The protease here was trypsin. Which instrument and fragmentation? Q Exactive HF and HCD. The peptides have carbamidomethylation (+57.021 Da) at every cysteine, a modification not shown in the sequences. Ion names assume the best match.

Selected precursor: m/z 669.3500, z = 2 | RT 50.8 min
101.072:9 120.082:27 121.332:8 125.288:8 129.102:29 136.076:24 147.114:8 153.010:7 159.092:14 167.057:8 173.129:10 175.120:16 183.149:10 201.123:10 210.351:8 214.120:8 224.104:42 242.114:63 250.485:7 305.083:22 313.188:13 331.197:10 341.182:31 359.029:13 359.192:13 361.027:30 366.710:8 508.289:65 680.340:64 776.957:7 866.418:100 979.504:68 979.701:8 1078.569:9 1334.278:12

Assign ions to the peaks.
175.120 y(1) +R, 508.289 y(4) +YGL, 680.340 y(6) +GD, 866.418 y(7) +W, 979.504 y(8) +I, 1078.569 y(9) +V, 359.192 b(4), 242.114 b(3)-H2O, 341.182 b(4)-H2O, 331.197 a(4), 173.129 internal TV-CO, 201.123 internal TV, 136.076 immonium Y, 159.092 immonium W

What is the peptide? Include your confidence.
GTTVIWGDYGLR (confidence 0.99)

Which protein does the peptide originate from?
Ribosomal protein L10e/L16 domain-containing protein (SMACR_06759, A0A8S8ZLP8), residues 198 to 209.

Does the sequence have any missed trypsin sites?
The peptide contains none.